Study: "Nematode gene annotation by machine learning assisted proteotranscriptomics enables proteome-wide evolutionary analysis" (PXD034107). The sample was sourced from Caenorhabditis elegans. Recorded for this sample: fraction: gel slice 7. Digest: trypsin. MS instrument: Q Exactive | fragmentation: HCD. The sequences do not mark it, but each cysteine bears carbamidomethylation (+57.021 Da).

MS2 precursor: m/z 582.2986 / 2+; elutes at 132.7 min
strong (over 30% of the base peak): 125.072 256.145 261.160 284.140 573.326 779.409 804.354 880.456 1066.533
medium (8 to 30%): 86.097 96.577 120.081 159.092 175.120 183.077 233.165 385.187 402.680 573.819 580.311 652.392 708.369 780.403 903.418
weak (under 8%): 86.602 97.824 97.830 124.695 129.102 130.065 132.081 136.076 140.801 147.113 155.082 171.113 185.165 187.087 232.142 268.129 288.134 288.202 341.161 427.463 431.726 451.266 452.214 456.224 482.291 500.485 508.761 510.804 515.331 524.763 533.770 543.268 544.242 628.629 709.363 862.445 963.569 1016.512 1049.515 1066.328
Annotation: 86.097 is imm. L/I; 136.076 is imm. Y; 159.092 is imm. W; 175.120 is y1; 256.145 is a2; 284.140 is b2; 288.134 is int(WT); 288.202 is y2; 385.187 is b3; 431.726 is y7-H2O^2; 451.266 is y3; 456.224 is b4; 524.763 is y8-H2O^2; 533.770 is y8^2; 580.311 is y4; 708.369 is y5; 779.409 is y6; 862.445 is y7-H2O; 880.456 is y7; 1049.515 is y8-NH3; 1066.533 is y8
Likeliest peptide: PWTAQEYLR
Assignment confidence: 0.99
Modified residues: none | Elemental formula: C54H78N14O15 | Share of listed intensity explained: 49% | Backbone bonds with an ion: 8 of 8 | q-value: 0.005 | Protein match: RNAi-Induced Longevity (ril-1, O17694) | Location: 44-52 | Measured neutral mass: 1162.583 Da | Order taken from the database: none